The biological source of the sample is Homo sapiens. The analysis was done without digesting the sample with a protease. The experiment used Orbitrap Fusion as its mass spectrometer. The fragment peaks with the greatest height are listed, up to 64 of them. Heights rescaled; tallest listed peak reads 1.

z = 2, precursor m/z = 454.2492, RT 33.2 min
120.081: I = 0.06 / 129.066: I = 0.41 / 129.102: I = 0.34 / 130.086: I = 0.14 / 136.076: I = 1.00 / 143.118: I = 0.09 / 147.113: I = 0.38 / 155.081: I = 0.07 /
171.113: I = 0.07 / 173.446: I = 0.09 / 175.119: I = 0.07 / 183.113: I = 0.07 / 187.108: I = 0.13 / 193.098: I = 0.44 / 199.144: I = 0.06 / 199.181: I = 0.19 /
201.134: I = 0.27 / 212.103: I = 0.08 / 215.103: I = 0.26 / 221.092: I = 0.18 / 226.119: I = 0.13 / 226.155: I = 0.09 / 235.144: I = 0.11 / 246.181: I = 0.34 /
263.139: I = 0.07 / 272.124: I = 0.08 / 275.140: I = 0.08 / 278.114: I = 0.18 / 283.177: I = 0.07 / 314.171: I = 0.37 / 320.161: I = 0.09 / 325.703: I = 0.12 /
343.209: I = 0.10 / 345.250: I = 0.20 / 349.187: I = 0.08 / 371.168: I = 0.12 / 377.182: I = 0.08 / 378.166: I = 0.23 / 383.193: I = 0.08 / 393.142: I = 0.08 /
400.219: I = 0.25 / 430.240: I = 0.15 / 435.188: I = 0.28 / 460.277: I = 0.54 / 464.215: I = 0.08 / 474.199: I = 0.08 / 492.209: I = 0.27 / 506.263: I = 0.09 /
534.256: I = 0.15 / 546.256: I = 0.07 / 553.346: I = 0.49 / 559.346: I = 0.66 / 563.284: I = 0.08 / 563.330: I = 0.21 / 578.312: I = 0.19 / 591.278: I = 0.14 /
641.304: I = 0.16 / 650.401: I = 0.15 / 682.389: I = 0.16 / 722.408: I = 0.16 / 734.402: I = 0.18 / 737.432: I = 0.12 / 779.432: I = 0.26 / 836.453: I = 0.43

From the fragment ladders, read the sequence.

The precursor ion at m/z 454.2492 carries charge 2+, so its neutral mass is 906.484 Da.

The y series is read from the C-terminus and starts from water plus a proton (19.018):
y1 147.113: +128.095 = K
y2 246.181: +99.068 = V
y3 345.250: +99.069 = V
y4 460.277: +115.027 = D
y5 559.346: +99.069 = V
y6 722.408: +163.062 = Y
y7 779.432: +57.024 = G
y8 836.453: +57.021 = G
Beyond the last y ion, up to the whole peptide (MH+): 71.04 = A

We match the spectrum to AGGYVDVVK, calculated mass 906.481 Da.

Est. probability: 99%
Fragment annotation: 136.076 immonium Y, 559.346 y5, 460.277 y4, 836.453 y8, 129.066 b2, 147.113 y1, 314.171 internal VDV, 129.102 y1-H2O, 246.181 y2, 435.188 internal GYVD, 779.432 y7, 378.166 internal YVD, 345.250 y3, 278.114 internal GGY, 722.408 y6, 130.086 y1-NH3, 320.161 internal GYV, 377.182 internal GGYV